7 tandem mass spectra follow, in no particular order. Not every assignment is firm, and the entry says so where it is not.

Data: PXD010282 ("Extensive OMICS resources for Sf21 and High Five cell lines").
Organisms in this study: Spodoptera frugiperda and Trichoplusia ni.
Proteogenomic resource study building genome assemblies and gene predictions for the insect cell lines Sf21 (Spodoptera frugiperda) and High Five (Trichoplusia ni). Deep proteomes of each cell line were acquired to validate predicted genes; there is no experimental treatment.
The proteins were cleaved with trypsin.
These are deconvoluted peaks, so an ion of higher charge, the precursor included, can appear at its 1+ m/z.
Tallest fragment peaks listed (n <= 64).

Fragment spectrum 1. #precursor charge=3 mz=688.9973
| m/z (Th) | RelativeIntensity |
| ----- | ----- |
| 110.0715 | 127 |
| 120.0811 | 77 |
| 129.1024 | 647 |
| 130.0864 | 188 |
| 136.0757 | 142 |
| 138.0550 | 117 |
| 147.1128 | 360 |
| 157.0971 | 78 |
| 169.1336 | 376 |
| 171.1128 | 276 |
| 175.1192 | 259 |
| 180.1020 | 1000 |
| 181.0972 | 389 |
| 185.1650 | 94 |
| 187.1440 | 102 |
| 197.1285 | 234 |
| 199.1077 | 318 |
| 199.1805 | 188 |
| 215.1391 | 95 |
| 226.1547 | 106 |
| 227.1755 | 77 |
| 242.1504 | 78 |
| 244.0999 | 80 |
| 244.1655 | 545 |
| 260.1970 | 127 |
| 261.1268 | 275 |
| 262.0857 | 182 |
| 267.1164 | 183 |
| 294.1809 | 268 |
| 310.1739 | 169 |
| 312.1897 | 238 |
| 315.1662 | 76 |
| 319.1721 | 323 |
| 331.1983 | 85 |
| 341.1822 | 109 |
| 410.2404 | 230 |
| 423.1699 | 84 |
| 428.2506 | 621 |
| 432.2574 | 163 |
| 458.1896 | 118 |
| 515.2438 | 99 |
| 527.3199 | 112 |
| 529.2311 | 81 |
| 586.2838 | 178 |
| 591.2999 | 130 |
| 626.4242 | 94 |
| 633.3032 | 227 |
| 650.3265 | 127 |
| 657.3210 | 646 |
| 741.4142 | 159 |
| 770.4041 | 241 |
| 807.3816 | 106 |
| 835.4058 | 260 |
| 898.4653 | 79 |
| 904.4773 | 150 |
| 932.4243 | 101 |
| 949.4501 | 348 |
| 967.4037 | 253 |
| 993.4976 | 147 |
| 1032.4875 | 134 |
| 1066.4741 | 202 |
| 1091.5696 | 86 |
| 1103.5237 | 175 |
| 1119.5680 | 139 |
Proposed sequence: KADAEAAIQAM[Oxidation]NGQW[Dioxidation]LGSR, probability 90%
Mods: oxidation on M11 and dioxidation on W15 | Calculated mass: 2063.9695 Da | Precursor error: +0.3 ppm | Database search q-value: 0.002
Peak labels: 175.1192 -> y1 | 319.1721 -> y3 | 432.2574 -> y4 | 650.3265 -> y5 | 835.4058 -> y7 | 949.4501 -> y8 | 315.1662 -> b3 | 515.2438 -> b5 | 586.2838 -> b6 | 657.3210 -> b7 | 770.4041 -> b8 | 898.4653 -> b9 | 633.3032 -> y5-NH3 | 932.4243 -> y8-NH3 | 1032.4875 -> y9-CH4SO | 1103.5237 -> y10-CH4SO

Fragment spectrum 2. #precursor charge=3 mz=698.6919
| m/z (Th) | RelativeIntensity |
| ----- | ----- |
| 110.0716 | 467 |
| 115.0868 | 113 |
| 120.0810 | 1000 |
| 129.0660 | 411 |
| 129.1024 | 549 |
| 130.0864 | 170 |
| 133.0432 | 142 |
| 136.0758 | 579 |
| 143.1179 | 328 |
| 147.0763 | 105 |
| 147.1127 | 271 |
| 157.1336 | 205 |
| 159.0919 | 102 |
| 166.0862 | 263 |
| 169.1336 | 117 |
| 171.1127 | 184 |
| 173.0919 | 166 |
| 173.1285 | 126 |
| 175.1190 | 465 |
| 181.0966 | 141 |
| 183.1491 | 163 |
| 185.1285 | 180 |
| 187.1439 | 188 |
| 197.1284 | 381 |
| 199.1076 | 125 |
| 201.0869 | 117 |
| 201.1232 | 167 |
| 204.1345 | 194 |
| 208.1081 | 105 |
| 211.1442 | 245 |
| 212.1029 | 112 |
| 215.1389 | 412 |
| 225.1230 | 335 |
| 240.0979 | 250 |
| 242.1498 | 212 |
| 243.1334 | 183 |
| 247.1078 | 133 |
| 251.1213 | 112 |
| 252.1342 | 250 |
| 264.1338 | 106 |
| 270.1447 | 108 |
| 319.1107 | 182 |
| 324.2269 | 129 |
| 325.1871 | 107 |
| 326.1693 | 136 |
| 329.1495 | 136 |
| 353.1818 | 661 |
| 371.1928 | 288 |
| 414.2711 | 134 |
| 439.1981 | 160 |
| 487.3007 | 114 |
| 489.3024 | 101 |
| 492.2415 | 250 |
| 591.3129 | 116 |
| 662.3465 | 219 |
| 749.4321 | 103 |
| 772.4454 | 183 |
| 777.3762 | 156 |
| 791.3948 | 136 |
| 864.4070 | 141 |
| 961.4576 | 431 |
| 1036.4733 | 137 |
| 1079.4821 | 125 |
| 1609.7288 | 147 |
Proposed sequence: EQLESILHTHMLSC[Carbamidomethyl]PLGK isolated at M+1, probability 60%
Peak labels: 147.1127 -> y1 | 204.1345 -> y2 | 414.2711 -> y4 | 371.1928 -> b3 | 129.1024 -> y1-H2O | 130.0864 -> y1-NH3 | 240.0979 -> b2-H2O | 353.1818 -> b3-H2O | 110.0716 -> immonium H | 133.0432 -> immonium C(cam)

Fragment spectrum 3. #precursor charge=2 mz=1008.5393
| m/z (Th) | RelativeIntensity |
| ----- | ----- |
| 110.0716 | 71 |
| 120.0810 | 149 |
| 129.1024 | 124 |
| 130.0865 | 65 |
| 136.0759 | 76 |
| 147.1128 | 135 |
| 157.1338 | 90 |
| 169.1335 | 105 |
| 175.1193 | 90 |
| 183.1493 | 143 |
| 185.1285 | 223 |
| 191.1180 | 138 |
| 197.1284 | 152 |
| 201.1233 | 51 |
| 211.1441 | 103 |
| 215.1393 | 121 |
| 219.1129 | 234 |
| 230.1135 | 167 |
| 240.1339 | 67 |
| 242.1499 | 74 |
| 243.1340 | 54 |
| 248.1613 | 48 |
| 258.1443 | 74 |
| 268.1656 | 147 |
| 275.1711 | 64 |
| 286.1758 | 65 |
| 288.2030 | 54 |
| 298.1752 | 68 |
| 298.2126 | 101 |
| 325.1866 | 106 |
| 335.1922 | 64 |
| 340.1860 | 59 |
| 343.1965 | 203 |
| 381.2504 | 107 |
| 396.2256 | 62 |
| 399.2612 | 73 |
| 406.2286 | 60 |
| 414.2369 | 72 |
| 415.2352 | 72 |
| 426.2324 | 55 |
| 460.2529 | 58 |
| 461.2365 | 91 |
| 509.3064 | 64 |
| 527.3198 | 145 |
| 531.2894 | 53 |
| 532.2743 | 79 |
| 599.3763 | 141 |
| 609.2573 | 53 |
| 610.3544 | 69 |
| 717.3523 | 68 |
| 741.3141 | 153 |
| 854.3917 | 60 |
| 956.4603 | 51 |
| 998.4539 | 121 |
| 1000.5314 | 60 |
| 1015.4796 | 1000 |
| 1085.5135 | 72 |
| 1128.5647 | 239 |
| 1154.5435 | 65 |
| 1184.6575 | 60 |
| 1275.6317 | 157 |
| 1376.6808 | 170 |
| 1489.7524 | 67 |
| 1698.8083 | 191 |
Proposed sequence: IALTQLTFLPSNNAAAN[Deamidated]QK, probability 60%; or IALTQLTFLPSNN[Deamidated]AAANQK, probability 35%
Too few site-determining ions to place the modification firmly.
Peak labels (top candidate): 147.1128 -> y1 | 275.1711 -> y2 | 461.2365 -> y4 | 532.2743 -> y5 | 717.3523 -> y7 | 1015.4796 -> y10 | 1128.5647 -> y11 | 1275.6317 -> y12 | 1376.6808 -> y13 | 1489.7524 -> y14 | 185.1285 -> b2 | 298.2126 -> b3 | 399.2612 -> b4 | 527.3198 -> b5 | 129.1024 -> y1-H2O | 130.0865 -> y1-NH3 | 258.1443 -> y2-NH3 | 998.4539 -> y10-NH3 | 381.2504 -> b4-H2O | 509.3064 -> b5-H2O | 157.1338 -> a2 | 183.1493 -> LP-CO internal | 197.1284 -> LT-H2O internal | 211.1441 -> LP internal | 215.1393 -> LT internal | 230.1135 -> TQ internal | 242.1499 -> QL internal | 268.1656 -> ALT-H2O internal | 286.1758 -> ALT internal | 298.1752 -> LPS internal | 325.1866 -> LTQ-H2O internal | 343.1965 -> LTQ internal | 414.2369 -> ALTQ internal | 120.0810 -> immonium F

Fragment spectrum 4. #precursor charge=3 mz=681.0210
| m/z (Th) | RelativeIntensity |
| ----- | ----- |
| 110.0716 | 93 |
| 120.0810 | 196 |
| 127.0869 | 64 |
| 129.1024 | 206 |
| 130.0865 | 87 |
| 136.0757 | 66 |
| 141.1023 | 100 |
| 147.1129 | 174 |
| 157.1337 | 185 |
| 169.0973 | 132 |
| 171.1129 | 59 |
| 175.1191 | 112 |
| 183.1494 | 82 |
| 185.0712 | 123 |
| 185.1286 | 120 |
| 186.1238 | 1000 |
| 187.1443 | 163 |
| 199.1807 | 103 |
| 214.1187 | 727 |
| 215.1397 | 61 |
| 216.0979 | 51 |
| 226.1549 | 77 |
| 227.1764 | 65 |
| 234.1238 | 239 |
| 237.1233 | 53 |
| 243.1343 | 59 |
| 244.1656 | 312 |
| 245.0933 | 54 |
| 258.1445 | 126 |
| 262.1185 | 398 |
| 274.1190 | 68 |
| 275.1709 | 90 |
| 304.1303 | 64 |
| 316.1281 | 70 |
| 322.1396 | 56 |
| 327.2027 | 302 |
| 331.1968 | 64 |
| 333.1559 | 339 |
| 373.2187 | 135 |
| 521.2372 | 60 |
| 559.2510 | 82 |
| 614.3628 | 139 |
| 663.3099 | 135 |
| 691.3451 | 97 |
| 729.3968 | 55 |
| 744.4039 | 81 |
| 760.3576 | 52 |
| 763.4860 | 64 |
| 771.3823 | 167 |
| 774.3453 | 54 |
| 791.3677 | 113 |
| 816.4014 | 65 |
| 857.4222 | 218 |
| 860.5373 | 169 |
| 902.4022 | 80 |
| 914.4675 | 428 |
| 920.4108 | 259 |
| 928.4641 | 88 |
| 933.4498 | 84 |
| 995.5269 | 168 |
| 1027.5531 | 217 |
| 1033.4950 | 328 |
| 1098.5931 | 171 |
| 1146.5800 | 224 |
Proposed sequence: LANDRPLSQINQGLMDQK, probability 90%
Mods: none | Calculated mass: 2040.0422 Da | Precursor error: -0.5 ppm | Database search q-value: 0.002
Peak labels: 147.1129 -> y1 | 275.1709 -> y2 | 521.2372 -> y4 | 691.3451 -> y6 | 933.4498 -> y8 | 185.1286 -> b2 | 995.5269 -> b9 | 129.1024 -> y1-H2O | 130.0865 -> y1-NH3 | 258.1445 -> y2-NH3 | 157.1337 -> a2

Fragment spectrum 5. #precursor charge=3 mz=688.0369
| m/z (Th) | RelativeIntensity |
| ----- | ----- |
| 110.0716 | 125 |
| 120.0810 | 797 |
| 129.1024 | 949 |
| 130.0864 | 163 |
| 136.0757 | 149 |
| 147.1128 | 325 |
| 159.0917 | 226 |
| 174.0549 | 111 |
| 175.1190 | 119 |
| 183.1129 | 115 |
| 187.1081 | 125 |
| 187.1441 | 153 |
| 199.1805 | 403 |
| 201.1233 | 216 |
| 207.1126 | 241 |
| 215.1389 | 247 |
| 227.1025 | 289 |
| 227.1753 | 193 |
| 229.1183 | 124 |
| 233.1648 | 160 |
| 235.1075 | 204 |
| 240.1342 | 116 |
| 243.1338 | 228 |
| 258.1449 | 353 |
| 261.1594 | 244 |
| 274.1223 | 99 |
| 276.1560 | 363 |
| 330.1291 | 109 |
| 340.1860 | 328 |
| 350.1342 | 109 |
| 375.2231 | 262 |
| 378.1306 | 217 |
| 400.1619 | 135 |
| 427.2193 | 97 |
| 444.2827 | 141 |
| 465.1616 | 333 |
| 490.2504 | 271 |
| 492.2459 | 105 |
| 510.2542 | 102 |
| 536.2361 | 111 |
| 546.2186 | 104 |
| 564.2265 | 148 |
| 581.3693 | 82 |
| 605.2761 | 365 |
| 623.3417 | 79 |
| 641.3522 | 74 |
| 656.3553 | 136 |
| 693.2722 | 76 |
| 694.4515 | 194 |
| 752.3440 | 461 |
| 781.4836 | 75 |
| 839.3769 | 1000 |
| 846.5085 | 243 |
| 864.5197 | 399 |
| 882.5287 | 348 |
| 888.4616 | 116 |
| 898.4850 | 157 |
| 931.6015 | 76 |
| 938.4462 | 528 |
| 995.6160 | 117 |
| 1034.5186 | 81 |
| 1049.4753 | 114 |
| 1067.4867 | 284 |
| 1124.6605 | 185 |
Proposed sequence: LLKPELSTLEVSFDDVEK, probability 99%
Mods: none | Calculated mass: 2061.0882 Da | Precursor error: +0.3 ppm | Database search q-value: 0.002
Peak labels: 147.1128 -> y1 | 276.1560 -> y2 | 375.2231 -> y3 | 490.2504 -> y4 | 605.2761 -> y5 | 752.3440 -> y6 | 839.3769 -> y7 | 938.4462 -> y8 | 1067.4867 -> y9 | 227.1753 -> b2 | 581.3693 -> b5 | 694.4515 -> b6 | 781.4836 -> b7 | 882.5287 -> b8 | 995.6160 -> b9 | 1124.6605 -> b10 | 129.1024 -> y1-H2O | 130.0864 -> y1-NH3 | 258.1449 -> y2-H2O | 1049.4753 -> y9-H2O | 864.5197 -> b8-H2O | 199.1805 -> a2 | 183.1129 -> LS-H2O internal | 187.1081 -> VS internal | 187.1441 -> TL-CO internal | 201.1233 -> LS internal | 207.1126 -> SF-CO internal | 215.1389 -> TL internal | 227.1025 -> PE internal | 229.1183 -> EV internal | 235.1075 -> SF internal | 243.1338 -> EL internal | 330.1291 -> DDV internal | 340.1860 -> PEL internal | 350.1342 -> SFD internal | 378.1306 -> FDD internal | 427.2193 -> PELS internal | 465.1616 -> SFDD internal | 641.3522 -> PELSTL internal | 120.0810 -> immonium F

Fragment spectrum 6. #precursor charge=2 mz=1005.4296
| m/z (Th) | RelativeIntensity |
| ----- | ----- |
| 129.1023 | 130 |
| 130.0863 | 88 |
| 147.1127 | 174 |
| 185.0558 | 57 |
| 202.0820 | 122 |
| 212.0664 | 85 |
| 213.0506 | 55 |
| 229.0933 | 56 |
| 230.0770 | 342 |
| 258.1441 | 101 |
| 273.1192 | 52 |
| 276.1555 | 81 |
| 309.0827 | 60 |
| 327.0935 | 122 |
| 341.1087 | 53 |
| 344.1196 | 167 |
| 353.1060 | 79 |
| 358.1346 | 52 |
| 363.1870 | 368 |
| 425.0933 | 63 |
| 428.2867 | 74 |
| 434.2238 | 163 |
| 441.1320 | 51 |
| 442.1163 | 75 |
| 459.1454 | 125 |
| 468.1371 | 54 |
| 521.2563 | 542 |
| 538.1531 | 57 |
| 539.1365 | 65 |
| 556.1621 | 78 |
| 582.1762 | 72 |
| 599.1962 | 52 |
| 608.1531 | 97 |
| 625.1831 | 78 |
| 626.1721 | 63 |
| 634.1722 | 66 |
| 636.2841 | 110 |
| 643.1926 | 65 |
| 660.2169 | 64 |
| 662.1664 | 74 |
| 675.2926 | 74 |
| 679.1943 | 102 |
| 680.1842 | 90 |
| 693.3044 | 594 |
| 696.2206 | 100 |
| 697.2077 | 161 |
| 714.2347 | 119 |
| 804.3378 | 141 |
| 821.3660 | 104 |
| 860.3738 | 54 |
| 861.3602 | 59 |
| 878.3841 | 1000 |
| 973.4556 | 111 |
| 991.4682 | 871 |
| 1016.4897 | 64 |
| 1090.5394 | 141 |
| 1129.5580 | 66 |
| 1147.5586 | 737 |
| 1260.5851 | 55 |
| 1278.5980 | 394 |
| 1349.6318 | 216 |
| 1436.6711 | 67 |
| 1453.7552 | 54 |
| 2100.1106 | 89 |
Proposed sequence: DNNDNSAMGVLGQGDSASEK isolated at M+1, probability 99%
Mods: none | Calculated mass: 2007.8440 Da | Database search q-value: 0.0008
Peak labels: 147.1127 -> y1 | 276.1555 -> y2 | 363.1870 -> y3 | 434.2238 -> y4 | 521.2563 -> y5 | 636.2841 -> y6 | 693.3044 -> y7 | 821.3660 -> y8 | 878.3841 -> y9 | 991.4682 -> y10 | 1090.5394 -> y11 | 1147.5586 -> y12 | 1278.5980 -> y13 | 1349.6318 -> y14 | 1436.6711 -> y15 | 230.0770 -> b2 | 344.1196 -> b3 | 459.1454 -> b4 | 660.2169 -> b6 | 129.1023 -> y1-H2O | 130.0863 -> y1-NH3 | 258.1441 -> y2-H2O | 675.2926 -> y7-H2O | 804.3378 -> y8-NH3 | 860.3738 -> y9-H2O | 861.3602 -> y9-NH3 | 973.4556 -> y10-H2O | 1260.5851 -> y13-H2O | 212.0664 -> b2-H2O | 213.0506 -> b2-NH3 | 327.0935 -> b3-NH3 | 441.1320 -> b4-H2O | 442.1163 -> b4-NH3 | 556.1621 -> b5-NH3 | 643.1926 -> b6-NH3 | 714.2347 -> b7-NH3 | 202.0820 -> a2 | 229.0933 -> NN internal | 273.1192 -> NSA internal | 358.1346 -> GQGD internal

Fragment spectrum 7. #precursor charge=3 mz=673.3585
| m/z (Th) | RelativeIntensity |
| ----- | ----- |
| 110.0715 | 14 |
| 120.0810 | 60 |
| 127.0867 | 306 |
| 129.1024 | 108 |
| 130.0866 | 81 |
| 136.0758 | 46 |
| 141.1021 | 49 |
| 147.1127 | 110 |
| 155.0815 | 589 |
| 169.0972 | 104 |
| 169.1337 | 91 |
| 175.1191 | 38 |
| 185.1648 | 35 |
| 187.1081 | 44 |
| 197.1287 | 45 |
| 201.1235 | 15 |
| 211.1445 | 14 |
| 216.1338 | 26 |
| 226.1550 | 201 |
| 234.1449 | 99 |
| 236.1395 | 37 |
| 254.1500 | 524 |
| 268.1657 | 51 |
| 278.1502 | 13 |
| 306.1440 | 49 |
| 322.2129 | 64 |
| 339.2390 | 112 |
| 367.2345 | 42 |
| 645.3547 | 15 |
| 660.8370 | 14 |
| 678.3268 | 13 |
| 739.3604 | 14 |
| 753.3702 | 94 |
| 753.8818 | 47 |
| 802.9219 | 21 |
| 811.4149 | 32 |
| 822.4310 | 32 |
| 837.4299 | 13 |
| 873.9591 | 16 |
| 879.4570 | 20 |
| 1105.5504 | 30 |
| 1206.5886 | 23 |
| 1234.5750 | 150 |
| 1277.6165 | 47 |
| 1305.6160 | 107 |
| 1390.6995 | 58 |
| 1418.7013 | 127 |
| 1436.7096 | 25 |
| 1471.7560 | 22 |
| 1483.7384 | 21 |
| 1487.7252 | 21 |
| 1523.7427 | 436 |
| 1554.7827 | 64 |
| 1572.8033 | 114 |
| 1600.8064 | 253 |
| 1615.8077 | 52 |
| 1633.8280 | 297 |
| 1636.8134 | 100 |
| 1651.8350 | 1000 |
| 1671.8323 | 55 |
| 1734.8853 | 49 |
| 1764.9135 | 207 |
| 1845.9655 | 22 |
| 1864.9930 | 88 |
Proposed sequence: GPVLPAVSLGGFLAPGEALSK + a calcium ion in place of two protons (+37.947 Da) (site open), probability 40%
Peak labels: 147.1127 -> y1 | 234.1449 -> y2 | 1483.7384 -> y15 | 1554.7827 -> y16 | 1651.8350 -> y17 | 1764.9135 -> y18 | 155.0815 -> b2 | 254.1500 -> b3 | 367.2345 -> b4 | 1600.8064 -> b17 | 1671.8323 -> b18 | 129.1024 -> y1-H2O | 130.0866 -> y1-NH3 | 216.1338 -> y2-H2O | 201.1235 -> y4-NH3^2+ | 1633.8280 -> y17-H2O | 873.9591 -> y18-H2O^2+ | 1845.9655 -> y19-H2O | 236.1395 -> b3-H2O | 127.0867 -> a2 | 226.1550 -> a3 | 339.2390 -> a4 | 1572.8033 -> a17 | 141.1021 -> PA-CO internal | 169.0972 -> PA internal | 169.1337 -> PV-CO internal | 187.1081 -> VS internal | 197.1287 -> PV internal | 211.1445 -> LP internal | 268.1657 -> PAV internal | 120.0810 -> immonium F